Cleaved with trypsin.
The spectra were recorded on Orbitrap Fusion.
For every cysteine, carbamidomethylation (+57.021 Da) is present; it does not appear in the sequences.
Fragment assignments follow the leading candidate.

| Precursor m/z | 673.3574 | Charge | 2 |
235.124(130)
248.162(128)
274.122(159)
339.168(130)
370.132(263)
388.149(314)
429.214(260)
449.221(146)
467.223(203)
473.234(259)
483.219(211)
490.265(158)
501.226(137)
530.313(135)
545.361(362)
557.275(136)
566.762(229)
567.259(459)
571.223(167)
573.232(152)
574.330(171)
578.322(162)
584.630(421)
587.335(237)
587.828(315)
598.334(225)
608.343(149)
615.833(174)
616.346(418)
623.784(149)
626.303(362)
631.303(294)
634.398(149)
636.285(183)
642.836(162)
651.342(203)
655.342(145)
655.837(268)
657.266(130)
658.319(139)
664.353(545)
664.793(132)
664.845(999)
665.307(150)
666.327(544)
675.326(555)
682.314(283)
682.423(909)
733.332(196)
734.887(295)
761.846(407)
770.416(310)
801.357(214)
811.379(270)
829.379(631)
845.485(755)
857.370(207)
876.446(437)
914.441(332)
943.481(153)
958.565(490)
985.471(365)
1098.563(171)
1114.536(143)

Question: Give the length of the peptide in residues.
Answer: 12 residues long.

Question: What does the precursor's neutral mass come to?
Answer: In daltons, 1344.700, from (m/z − 1.00728) × 2.

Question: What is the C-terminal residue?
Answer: The residue is lysine (K).

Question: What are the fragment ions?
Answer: 248.162 is y_2+ +TK; 545.361 is y_5+ +LAI; 682.423 is y_6+ +H; 845.485 is y_7+ +Y; 958.565 is y_8+ +L; 530.313 is y_9++ +T; 587.335 is y_10++ +N; 388.149 is b_4+; 501.226 is b_5+ +L; 801.357 is b_7+ +YH; 914.441 is b_8+ +L; 985.471 is b_9+ +A; 1098.563 is b_10+ +I; 578.322 is y_10-H2O++; 370.132 is b_4-H2O+; 483.219 is b_5-H2O+; 473.234 is a_5+; 664.353 is precursor-H2O++; 664.845 is precursor-NH3++

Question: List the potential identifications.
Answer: DGNTLYHLAITK
Certainty: 0.99

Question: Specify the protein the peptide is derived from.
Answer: Ankyrin (NU08_2075, A0A444VYZ8, Flavobacterium anhuiense), residues 415 to 426; it is shared, with other genes numbering 2.

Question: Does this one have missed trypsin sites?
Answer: It has none.

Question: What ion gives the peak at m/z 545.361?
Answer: At m/z 545.361 the ion is y_5+, which denotes the last 5 residues (LAITK), charge 1+.

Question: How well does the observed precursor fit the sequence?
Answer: Error -2.6 ppm vs. calculated m/z 673.3592.